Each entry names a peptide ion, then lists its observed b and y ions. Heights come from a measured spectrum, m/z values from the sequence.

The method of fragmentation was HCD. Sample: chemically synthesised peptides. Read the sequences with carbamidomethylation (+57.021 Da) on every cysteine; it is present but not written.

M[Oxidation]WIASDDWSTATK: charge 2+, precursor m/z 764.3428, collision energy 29
147.113   28 y1,
248.160   8 y2,
319.198   7 y3,
334.122   86 b2,
347.182   2 y6^2+,
420.245   11 y4,
447.206   95 b3,
507.277   15 y5,
690.825   2 y12^2+,
693.357   14 y6,
808.384   11 y7,
835.329   2 b7,
923.411   13 y8,
1010.443   41 y9,
1021.408   1 b8,
1081.480   100 y10,
1194.564   51 y11,
1380.643   7 y12

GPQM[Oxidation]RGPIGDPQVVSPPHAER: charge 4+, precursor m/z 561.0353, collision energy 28
155.081   18 b2,
175.119   14 y1,
256.632   5 y4^2+,
305.159   10 y5^2+,
322.153   6 b6^2+,
353.685   78 y6^2+,
370.679   8 b7^2+,
375.199   8 y3,
397.201   35 y7^2+,
406.219   100 y11^3+,
427.221   22 b8^2+,
446.735   12 y8^2+,
455.732   5 b9^2+,
496.270   22 y9^2+,
512.258   6 y4,
513.245   66 b10^2+,
560.299   14 y10^2+,
608.825   46 y11^2+,
609.310   76 y5,
625.801   77 b12^2+,
666.339   12 y12^2+,
675.335   57 b13^2+,
694.849   20 y13^2+,
696.353   27 y19^3+,
706.363   70 y6,
793.395   75 y7,
892.464   36 y8,
991.532   12 y9,
1025.483   37 b10

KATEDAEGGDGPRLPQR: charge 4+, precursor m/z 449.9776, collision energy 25
175.119   2 y1,
200.139   1 b2,
200.619   1 y3^2+,
215.618   1 b4^2+,
256.161   1 y6^3+,
273.132   2 b5^2+,
275.168   1 y7^3+,
301.187   1 b3,
303.178   1 y2,
308.650   1 b6^2+,
313.510   1 y8^3+,
332.518   1 y9^3+,
335.211   1 y5^2+,
351.525   1 y10^3+,
373.172   1 b7^2+,
383.738   3 y6^2+,
394.539   1 y11^3+,
400.230   3 y3,
401.682   1 b8^2+,
412.248   27 y7^2+,
418.218   1 y12^3+,
430.230   4 b4,
456.560   1 y13^3+,
469.762   6 y8^2+,
498.273   11 y9^2+,
513.314   1 y4,
526.783   100 y10^2+,
545.257   27 b5,
591.305   32 y11^2+,
616.294   21 b6,
626.823   3 y12^2+,
684.337   1 y13^2+,
699.336   1 b14^2+,
745.336   2 b7,
748.858   1 y14^2+

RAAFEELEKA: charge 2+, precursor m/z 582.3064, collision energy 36
218.150   32 y2,
228.146   1 b2,
288.150   2 b5^2+,
299.183   3 b3,
347.193   4 y3,
352.672   1 b6^2+,
409.214   1 b7^2+,
446.251   7 b4,
460.277   2 y4,
537.783   1 b9^2+,
575.294   23 b5,
704.336   100 b6,
817.420   38 b7,
946.463   80 b8

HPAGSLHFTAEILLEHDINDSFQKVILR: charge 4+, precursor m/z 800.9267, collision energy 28
175.119   29 y1,
235.119   100 b2,
288.203   16 y2,
306.156   7 b3,
314.729   6 y5^2+,
350.680   69 b7^2+,
401.287   24 y3,
424.214   27 b8^2+,
450.210   4 b5,
452.292   5 y7^2+,
474.738   23 b9^2+,
495.808   40 y8^2+,
500.355   34 y4,
510.257   16 b10^2+,
528.955   12 y13^3+,
563.294   41 b6,
571.969   5 y14^3+,
574.778   69 b11^2+,
610.343   7 y10^2+,
623.648   11 b17^3+,
628.450   26 y5,
631.320   49 b12^2+,
647.358   6 y16^3+,
661.343   5 b18^3+,
666.885   15 y11^2+,
685.053   6 y17^3+,
687.862   28 b13^2+,
699.357   6 b19^3+,
700.353   18 b7,
724.399   26 y12^2+,
744.404   10 b14^2+,
756.509   22 y6,
785.429   9 y20^3+,
792.928   74 y13^2+,
808.925   10 b15^2+,
834.451   5 y21^3+,
847.421   12 b8,
857.450   43 y14^2+,
880.138   11 y22^3+,
903.577   9 y7,
913.992   58 y15^2+,
934.968   6 b17^2+,
948.469   6 b9,
965.850   10 y25^3+,
970.534   53 y16^2+,
989.529   31 y26^3+,
1021.880   49 y27^3+,
1027.076   22 y17^2+,
1091.597   30 y18^2+,
1105.636   8 y9,
1106.045   8 b20^2+,
1127.115   25 y19^2+,
1148.548   8 b11,
1177.639   34 y20^2+,
1219.679   25 y10,
1251.174   25 y21^2+,
1261.632   5 b12,
1332.763   11 y11,
1447.790   14 y12,
1584.849   7 y13

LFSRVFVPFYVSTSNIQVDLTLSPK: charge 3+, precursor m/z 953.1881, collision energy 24
244.166   26 y2,
331.198   42 y3,
545.329   16 y5,
547.313   16 b9^2+,
628.845   35 b10^2+,
678.379   27 b11^2+,
773.440   25 y7,
849.498   100 b7,
872.509   33 y8,
929.499   31 b16^2+,
1000.567   92 y9,
1093.619   38 b9,
1113.651   30 y10,
1227.694   24 y11,
1256.683   34 b10,
1314.726   28 y12,
1355.751   21 b11,
1415.774   15 y13,
1502.806   24 y14

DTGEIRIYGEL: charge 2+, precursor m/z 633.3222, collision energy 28
132.102   77 y1,
217.082   64 b2,
261.145   10 y2,
274.103   7 b3,
318.166   18 y3,
336.669   2 b6^2+,
393.211   1 b7^2+,
403.146   34 b4,
474.743   2 b8^2+,
481.229   13 y4,
503.254   6 b9^2+,
516.230   5 b5,
567.775   8 b10^2+,
594.313   4 y5,
672.331   30 b6,
750.414   54 y6,
785.415   38 b7,
863.499   66 y7,
948.479   58 b8,
992.541   16 y8,
1005.500   38 b9,
1049.563   100 y9,
1134.543   59 b10

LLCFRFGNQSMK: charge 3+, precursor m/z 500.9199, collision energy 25
147.113   3 y1,
227.175   8 b2,
247.126   1 y4^2+,
278.153   1 y2,
365.185   1 y3,
387.206   1 b3,
484.243   2 y8^2+,
493.244   1 y4,
557.777   11 y9^2+,
607.287   1 y5,
637.792   100 y10^2+,
664.308   1 y6,
694.334   36 y11^2+,
811.377   1 y7